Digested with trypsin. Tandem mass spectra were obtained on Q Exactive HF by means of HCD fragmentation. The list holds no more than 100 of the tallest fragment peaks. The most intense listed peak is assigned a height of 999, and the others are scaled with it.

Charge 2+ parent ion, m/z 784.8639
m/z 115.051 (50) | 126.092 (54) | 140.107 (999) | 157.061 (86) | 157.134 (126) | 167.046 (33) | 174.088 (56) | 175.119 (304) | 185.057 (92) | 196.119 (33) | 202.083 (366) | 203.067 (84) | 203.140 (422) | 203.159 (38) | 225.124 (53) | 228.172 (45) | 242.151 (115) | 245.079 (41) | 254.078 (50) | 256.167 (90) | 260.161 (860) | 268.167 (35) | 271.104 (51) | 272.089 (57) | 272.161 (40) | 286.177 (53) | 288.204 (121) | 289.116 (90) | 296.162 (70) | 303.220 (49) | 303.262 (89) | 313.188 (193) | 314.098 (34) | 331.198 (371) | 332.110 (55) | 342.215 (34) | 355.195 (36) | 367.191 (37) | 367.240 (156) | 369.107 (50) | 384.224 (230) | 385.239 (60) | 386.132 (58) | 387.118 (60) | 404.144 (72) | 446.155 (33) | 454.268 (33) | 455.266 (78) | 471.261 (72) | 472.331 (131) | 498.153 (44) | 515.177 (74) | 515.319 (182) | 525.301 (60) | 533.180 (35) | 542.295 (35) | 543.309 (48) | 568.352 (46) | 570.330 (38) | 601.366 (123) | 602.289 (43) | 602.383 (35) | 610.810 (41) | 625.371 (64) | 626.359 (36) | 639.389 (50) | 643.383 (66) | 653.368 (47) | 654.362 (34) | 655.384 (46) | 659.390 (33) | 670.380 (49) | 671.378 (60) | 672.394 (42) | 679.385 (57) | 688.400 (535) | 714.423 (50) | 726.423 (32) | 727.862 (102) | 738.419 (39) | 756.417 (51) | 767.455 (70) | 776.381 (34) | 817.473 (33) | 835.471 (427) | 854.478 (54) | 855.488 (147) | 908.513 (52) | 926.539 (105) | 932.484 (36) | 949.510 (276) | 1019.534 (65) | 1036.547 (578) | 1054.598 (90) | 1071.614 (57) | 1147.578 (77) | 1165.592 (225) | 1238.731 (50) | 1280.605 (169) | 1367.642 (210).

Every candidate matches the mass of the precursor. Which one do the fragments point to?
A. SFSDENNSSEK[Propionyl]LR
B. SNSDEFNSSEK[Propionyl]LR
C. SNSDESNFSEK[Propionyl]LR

C, namely SNSDESNFSEK[Propionyl]LR. Compare the matched b and y ions: 5 for A, 13 for B and 15 for C.

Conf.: high, 90%
What each peak is: a2 at 174.088 | y1 at 175.119 | b2-17 at 185.057 | b2 at 202.083 | b3-18 at 271.104 | b3-17 at 272.089 | y2 at 288.204 | b3 at 289.116 | internal-SDE-18 at 314.098 | internal-SDE at 332.110 | b4-18 at 386.132 | b4-17 at 387.118 | b4 at 404.144 | internal-NSDE at 446.155 | y3 at 472.331 | b5-18 at 515.177 | b5 at 533.180 | y4 at 601.366 | y5-18 at 670.380 | y5-17 at 671.378 | y5 at 688.400 | y6-18 at 817.473 | y6 at 835.471 | y7-17 at 932.484 | y7 at 949.510 | y8-17 at 1019.534 | y8 at 1036.547 | y9-18 at 1147.578 | y9 at 1165.592 | y10 at 1280.605 | y11 at 1367.642